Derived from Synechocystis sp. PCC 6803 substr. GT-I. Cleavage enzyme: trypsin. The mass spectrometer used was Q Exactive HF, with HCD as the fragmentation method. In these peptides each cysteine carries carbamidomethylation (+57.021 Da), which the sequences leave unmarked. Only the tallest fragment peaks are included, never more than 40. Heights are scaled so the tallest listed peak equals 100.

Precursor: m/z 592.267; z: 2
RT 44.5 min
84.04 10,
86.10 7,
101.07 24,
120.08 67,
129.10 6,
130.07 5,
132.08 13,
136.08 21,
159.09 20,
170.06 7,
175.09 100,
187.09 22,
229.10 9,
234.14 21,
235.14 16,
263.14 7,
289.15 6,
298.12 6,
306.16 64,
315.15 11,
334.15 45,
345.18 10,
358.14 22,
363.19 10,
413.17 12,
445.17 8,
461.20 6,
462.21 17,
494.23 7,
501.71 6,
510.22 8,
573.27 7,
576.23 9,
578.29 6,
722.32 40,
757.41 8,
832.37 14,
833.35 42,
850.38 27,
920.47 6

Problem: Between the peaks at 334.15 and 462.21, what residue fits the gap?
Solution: The residue mass of glutamine (Q) is 128.06, which matches the gap of 128.06.

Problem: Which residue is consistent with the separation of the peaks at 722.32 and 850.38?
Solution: The gap comes to 128.06. The residue that fits is glutamine (Q), residue mass 128.06.

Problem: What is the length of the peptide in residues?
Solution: 9 residues long.

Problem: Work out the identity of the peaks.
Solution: {"y2 +SK": 234.14, "y3 +E": 363.19, "y4 +M": 494.23, "y6 +MP": 722.32, "y7 +Q": 850.38, "b2 +FW": 334.15, "b3 +Q": 462.21, "y1-H2O": 129.10, "y3-H2O": 345.18, "y5-H2O": 573.27, "y7-H2O": 832.37, "y7-NH3": 833.35, "y8-NH3++": 510.22, "b4-NH3": 576.23, "a2": 306.16, "internal-MP": 229.10, "internal-WQ": 315.15, "internal-PME": 358.14, "internal-PMES": 445.17, "imm(E-H2O)": 84.04, "imm(Q)": 101.07, "imm(F)": 120.08, "imm(W)": 159.09}

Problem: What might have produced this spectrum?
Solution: FWQMPMESK
Certainty: 99%
Competing matches: none in contention